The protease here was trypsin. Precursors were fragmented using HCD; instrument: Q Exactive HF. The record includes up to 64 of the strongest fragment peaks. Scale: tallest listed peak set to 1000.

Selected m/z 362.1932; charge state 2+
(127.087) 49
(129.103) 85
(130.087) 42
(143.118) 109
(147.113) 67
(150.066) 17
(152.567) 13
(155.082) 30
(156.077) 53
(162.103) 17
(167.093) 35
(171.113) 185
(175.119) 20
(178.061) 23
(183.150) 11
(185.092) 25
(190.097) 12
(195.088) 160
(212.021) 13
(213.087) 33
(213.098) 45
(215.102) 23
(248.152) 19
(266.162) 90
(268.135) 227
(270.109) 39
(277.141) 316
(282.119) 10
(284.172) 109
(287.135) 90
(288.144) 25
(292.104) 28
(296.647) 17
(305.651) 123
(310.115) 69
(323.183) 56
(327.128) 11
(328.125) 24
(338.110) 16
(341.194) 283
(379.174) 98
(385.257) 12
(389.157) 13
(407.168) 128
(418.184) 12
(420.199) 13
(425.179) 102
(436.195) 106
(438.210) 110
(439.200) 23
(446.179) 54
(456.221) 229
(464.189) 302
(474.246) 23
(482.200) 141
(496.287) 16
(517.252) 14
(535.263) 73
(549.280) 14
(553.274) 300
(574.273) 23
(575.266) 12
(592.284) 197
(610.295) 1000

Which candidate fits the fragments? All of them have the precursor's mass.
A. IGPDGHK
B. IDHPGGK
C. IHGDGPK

Option A. b and y ions matched: 9 for A, 3 for B and 3 for C.

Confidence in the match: 99%
Interpreted peaks:
- int(GP-CO), 127.087
- y1-H2O, 129.103
- y1-NH3, 130.087
- a2, 143.118
- y1, 147.113
- int(GP), 155.082
- int(GH-CO), 167.093
- b2, 171.113
- int(PD-CO), 185.092
- int(GH), 195.088
- int(PD), 213.087
- y2-H2O, 266.162
- y5-H2O^2+, 268.135
- int(GPD), 270.109
- y5^2+, 277.141
- y2, 284.172
- y6-H2O^2+, 296.647
- y6^2+, 305.651
- int(DGH), 310.115
- y3-H2O, 323.183
- int(GPDG), 327.128
- y3, 341.194
- int(PDGH), 407.168
- y4-H2O, 438.210
- y4, 456.221
- y5-H2O, 535.263
- y5, 553.274
- y6-H2O, 592.284
- y6, 610.295